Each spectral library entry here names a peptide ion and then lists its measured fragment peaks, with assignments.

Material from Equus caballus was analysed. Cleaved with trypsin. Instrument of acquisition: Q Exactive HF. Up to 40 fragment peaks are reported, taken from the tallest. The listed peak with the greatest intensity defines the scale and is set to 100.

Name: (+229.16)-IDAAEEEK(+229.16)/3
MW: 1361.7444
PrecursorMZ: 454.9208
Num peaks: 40
110.072 7
120.081 7
144.065 12
167.081 5
172.060 33
175.086 13
195.076 11
213.087 9
230.170 48 intact tag
231.098 4 EE-CO internal
241.082 14 EE-H2O internal
243.098 4
244.157 9 y2-H2O^2
259.092 4 EE internal
299.673 6
315.259 9 a1
324.189 5
324.691 16
343.254 13 b1
375.272 4
376.275 100 y1
458.281 95 b2
463.307 40
487.307 21 y2-H2O
501.323 15 a3
505.318 54 y2
529.318 98 b3
572.360 19 a4
598.340 4
600.355 68 b4
616.350 14 y3-H2O
634.360 31 y3
647.371 5
648.374 10
701.402 11 a5
727.381 6
729.397 29 b5
745.392 9 y4-H2O
763.401 5 y4
858.439 4 b6
Match confidence: 99%

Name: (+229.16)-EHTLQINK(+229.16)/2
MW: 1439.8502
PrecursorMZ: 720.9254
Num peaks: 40
110.072 23 Imm-H
156.123 5
158.136 7
159.133 6
173.149 6
176.159 10
188.160 7
229.166 5
230.170 100 intact tag
239.113 7 HT internal
248.180 17
331.217 18 a1
359.212 44 b1
376.275 26 y1
468.276 11 a2
490.318 39 y2
496.271 28 b2
532.824 6 y7-H2O^2
541.829 6 y7^2
553.293 10
569.324 7 a3
597.319 24 b3
603.402 26 y3
682.408 6 a4
692.391 5 b4-H2O
710.402 18 b4
711.926 14 precursor-H2O^2
714.434 6 y4-NH3
731.460 22 y4
810.465 5 a5
838.461 31 b5
844.544 26 y5
945.592 24 y6
951.545 14 b6
1065.584 8 b7
1082.652 16 y7
1211.694 7
1265.714 9
1282.732 16
1283.732 40
Match confidence: 99%